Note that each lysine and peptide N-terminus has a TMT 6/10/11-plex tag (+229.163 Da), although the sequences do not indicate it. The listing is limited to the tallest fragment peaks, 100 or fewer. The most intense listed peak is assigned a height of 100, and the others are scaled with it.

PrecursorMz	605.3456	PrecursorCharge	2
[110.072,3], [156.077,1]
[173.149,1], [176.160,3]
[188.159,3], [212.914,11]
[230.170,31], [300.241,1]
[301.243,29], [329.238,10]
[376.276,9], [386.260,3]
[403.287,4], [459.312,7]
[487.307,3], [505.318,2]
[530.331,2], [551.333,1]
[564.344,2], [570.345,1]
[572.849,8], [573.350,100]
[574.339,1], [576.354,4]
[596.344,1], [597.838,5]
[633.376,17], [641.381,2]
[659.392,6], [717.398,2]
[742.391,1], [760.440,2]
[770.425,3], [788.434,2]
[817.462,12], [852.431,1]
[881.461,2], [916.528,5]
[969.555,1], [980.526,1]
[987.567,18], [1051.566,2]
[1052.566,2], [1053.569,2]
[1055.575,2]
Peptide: VGTM[Oxidation]AEK, secure
Modifications: oxidation on M4
Chemical formula: C46[13C]8H94N10[15N]2O16S
Calculated monoisotopic mass: 1208.6841 Da
Error: -6.1 ppm
Explained intensity: 69%
Bonds covered: 6 of 6
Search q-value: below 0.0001
Species: Equus caballus
Observed mass: 1208.677 Da
Order not fixed by the main ion series: none
Fragment matches: 230.170: intact tag; 301.243: a(1); 329.238: b(1); 376.276: y(1); 386.260: b(2); 459.312: a(3); 487.307: b(3); 505.318: y(2); 570.345: b(4)-CH4SO; 573.350: precursor-CH4SO++; 576.354: y(3); 596.344: precursor-H2O++; 641.381: b(5)-CH4SO; 659.392: y(4)-CH4SO; 760.440: y(5)-CH4SO; 770.425: b(6)-CH4SO; 817.462: y(6)-CH4SO; 881.461: y(6)

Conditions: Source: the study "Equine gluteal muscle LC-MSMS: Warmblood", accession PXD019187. The sample was sourced from Equus caballus. The sample: strain: Warmblood; material: gluteus medius muscle; mixed groups: myofibrillar myopathy and control horses in one TMT10 set; extract: RIPA buffer protein extract, tryptic peptides. The digesting enzyme was trypsin. MS used: Q Exactive HF.